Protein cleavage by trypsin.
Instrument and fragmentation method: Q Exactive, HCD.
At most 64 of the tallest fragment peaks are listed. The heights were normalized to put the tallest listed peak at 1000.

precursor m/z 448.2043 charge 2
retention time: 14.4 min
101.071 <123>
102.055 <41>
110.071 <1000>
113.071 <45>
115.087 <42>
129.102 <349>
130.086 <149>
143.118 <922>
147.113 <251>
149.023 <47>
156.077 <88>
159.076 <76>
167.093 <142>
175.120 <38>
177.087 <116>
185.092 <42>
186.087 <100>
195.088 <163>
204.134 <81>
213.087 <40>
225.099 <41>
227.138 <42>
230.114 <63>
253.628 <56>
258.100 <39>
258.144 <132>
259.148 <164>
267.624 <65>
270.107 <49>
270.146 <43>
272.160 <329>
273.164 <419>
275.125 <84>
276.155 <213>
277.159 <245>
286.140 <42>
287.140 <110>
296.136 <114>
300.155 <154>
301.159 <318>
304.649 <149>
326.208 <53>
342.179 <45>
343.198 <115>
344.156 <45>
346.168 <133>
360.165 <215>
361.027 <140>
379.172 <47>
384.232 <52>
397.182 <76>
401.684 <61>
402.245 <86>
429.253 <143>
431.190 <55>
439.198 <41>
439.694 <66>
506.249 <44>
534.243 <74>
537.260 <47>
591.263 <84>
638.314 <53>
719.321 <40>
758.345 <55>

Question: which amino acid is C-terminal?
That is glycine (G).

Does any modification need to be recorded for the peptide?
No, nothing to report.

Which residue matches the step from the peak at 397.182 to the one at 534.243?
Taking the difference yields 137.061, in agreement with histidine (H), residue mass 137.059.

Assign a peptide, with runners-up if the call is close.
HGTTHGQTG
Reliability: confident

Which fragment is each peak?
101.071 is imm(Q), 110.071 is imm(H), 159.076 is y2-H2O, 167.093 is a2, 177.087 is y2, 195.088 is b2, 267.624 is b5++, 296.136 is b3, 344.156 is y4-H2O, 360.165 is b7++, 379.172 is b4-H2O, 397.182 is b4, 401.684 is b8-H2O++, 439.198 is precursor-H2O++, 439.694 is precursor-NH3++, 506.249 is a5, 534.243 is b5, 591.263 is b6, 719.321 is b7, 758.345 is y8